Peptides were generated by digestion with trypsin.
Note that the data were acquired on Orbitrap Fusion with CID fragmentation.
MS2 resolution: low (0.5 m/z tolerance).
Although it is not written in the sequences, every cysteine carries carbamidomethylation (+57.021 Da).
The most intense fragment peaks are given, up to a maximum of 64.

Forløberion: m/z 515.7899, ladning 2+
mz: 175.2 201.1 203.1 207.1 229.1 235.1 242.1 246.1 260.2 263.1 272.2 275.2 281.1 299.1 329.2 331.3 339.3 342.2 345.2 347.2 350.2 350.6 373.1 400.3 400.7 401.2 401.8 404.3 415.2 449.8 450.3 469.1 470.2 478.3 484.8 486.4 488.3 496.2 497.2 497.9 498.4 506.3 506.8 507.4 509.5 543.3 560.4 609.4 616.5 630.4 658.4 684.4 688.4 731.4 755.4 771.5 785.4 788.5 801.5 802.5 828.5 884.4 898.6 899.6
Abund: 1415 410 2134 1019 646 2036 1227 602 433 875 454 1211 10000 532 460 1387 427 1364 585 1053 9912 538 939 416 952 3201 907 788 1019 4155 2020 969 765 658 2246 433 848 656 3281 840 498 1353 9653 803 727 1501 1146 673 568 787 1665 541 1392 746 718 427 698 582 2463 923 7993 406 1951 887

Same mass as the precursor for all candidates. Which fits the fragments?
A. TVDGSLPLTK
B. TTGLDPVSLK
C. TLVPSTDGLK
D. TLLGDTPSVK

Final answer: B, TTGLDPVSLK. The b and y ion matches total 5 for A, 14 for B, 4 for C and 3 for D.

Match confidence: almost certain
Matched peaks: 175.2 [a2], 203.1 [b2], 242.1 [b3-18 or y2-18], 272.2 [y5^2], 329.2 [y3-18], 345.2 [a4], 347.2 [y3], 373.1 [b4], 488.3 [b5], 506.8 [p-18^2], 543.3 [y5], 658.4 [y6], 684.4 [b7], 828.5 [y8], 884.4 [b9]